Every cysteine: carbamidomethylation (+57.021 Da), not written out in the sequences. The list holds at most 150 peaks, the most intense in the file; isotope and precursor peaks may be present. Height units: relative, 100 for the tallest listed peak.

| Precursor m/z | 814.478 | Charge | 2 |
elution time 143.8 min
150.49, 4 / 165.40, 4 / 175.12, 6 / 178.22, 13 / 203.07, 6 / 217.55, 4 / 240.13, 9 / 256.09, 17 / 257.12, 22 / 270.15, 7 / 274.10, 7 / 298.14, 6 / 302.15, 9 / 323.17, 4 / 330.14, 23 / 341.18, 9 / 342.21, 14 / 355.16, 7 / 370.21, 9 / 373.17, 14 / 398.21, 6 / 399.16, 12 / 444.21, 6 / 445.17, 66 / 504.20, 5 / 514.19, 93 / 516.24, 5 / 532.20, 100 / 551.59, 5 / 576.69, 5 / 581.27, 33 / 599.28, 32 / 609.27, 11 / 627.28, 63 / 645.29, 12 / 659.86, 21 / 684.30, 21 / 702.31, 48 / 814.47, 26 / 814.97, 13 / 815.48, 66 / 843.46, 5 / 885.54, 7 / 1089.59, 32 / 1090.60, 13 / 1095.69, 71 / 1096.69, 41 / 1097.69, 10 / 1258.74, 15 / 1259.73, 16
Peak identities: 175.12 (y1 +R); 1095.69 (y10); 1258.74 (y11 +Y); 257.12 (b3 +AAN); 370.21 (b4 +I); 516.24 (b5-NH3); 342.21 (a4); 1096.69 (y10 M+1); 1097.69 (y10 M+2)
Top candidate: AANIYPLSLLLNLGR
Confidence: 0.90
Calculated monoisotopic mass: 1626.9457 Da | Bond coverage: 4 of 14 | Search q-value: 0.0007 | Species: Homo sapiens | Observed mass: 1626.941 Da

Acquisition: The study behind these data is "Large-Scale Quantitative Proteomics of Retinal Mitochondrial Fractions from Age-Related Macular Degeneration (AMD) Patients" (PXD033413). The sample derives from Homo sapiens. The sample was digested using trypsin. The data come from Orbitrap Fusion Lumos.